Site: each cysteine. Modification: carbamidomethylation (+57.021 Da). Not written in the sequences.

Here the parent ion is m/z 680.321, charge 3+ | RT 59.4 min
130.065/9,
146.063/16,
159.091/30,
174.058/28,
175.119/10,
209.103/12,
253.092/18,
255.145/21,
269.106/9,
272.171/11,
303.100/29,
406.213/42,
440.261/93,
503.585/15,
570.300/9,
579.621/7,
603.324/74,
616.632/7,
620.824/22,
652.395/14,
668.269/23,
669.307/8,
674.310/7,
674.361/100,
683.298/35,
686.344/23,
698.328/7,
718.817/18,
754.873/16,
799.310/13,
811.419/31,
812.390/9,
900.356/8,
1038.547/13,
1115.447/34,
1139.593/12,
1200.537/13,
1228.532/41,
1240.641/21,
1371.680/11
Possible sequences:
- (ac)-MELDHMTTGGLHAYPAPR (secure)
Species: Mus musculus; Precursor neutral mass: 2037.941 Da
Fragment annotation:
674.361,y(6)
440.261,y(4)
603.324,y(5)
406.213,y(7)^2
1228.532,b(11)
683.298,b(12)^2
1115.447,b(10)
811.419,y(7)
303.100,b(2)
174.058,b(1)
686.344,y(13)^2
668.269,b(5)
620.824,y(12)^2
1240.641,y(12)
255.145,y(2)-17
253.092,int. DH
718.817,b(13)^2
754.873,y(14)^2
146.063,a(1)
799.310,b(6)
1038.547,y(10)
1200.537,a(11)
1139.593,y(11)
209.103,int. HA
272.171,y(2)
1371.680,y(13)
175.119,y(1)
570.300,y(11)^2
812.390,y(15)^2
269.106,int. HM
900.356,b(7)
579.621,y(16)^3
674.310,precursor-18^3

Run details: The specimen is from Mus musculus. The sample: genotype: PSD95-GFP knock-in, Cre in CaMKII excitatory neurons; neuron type: excitatory; extract: GFP nanobody pull-down of PSD95 complexes. The digestion used trypsin. How were the spectra acquired? On LTQ, using HCD.